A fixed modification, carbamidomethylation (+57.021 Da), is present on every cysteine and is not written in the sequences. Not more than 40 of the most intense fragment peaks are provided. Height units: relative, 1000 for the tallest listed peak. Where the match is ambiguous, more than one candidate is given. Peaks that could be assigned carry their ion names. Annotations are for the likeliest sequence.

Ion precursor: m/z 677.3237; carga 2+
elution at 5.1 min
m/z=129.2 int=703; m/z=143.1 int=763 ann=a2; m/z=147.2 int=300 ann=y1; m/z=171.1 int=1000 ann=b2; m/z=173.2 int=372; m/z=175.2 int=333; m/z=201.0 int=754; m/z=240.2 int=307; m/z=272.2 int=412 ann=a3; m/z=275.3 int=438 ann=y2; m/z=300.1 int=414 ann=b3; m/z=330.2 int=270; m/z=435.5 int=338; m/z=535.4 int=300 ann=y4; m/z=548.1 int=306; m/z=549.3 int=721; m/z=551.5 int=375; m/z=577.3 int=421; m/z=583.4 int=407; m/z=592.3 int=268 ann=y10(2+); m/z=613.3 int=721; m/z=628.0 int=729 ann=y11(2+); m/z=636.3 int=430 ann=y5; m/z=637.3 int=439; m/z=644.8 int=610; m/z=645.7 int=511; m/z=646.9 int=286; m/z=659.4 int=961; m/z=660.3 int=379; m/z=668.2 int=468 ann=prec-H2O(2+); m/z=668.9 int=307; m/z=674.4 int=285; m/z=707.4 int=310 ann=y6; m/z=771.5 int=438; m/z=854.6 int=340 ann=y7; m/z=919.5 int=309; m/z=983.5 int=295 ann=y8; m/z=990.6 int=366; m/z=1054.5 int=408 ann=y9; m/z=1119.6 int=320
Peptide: VAEAEM[+15.9949]ATMEKK, probability 0.99
Modified residues: oxidation on M6; Monoisotopic mass: 1352.6316 Da; Precursor error: +0.9 ppm; Protein match: Leucine--tRNA ligase (leuS, Q8XBN8); Residues: 290-301; Observed mass: 1352.633 Da

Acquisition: Taxon: Escherichia coli. Recorded for this sample: material: cell pellet; medium: Mueller-Hinton II broth; time: overnight culture. Proteolysis was carried out with trypsin. The mass spectrometer used was Orbitrap Fusion Lumos, with HCD as the fragmentation method. Fragment m/z values are accurate only to about 0.5.